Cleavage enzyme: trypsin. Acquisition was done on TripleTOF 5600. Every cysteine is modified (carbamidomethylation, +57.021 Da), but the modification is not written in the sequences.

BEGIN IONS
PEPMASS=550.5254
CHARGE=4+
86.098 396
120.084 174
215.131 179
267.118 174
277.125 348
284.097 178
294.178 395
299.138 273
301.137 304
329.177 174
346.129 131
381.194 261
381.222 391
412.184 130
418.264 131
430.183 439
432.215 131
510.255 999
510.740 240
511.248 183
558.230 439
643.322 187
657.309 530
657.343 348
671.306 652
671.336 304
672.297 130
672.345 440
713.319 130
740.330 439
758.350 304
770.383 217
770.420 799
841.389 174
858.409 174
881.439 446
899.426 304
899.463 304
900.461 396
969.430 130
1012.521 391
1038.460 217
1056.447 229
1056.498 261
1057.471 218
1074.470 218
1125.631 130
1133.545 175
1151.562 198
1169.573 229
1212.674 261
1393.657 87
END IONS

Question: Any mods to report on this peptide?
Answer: Negative.

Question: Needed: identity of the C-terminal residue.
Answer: K = lysine.

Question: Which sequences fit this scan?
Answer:
* YHEQLSTQSLIELFESFK, 0.99

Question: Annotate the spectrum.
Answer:
y4 510.26
y6 770.42
b5 671.31
y7-H2O 881.44
b4 558.23
b6-H2O 740.33
imm L/I 86.10
y2 294.18
y8 1012.52
b6 758.35
y7 899.46
y10 1212.67
b10-H2O 1169.57
b9-NH3 1057.47
b9 1074.47
a5 643.32
b7-H2O 841.39
b8-H2O 969.43
y9 1125.63

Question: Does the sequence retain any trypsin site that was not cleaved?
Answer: No, none.

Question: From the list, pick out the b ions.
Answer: b4, b5, b6 and b9.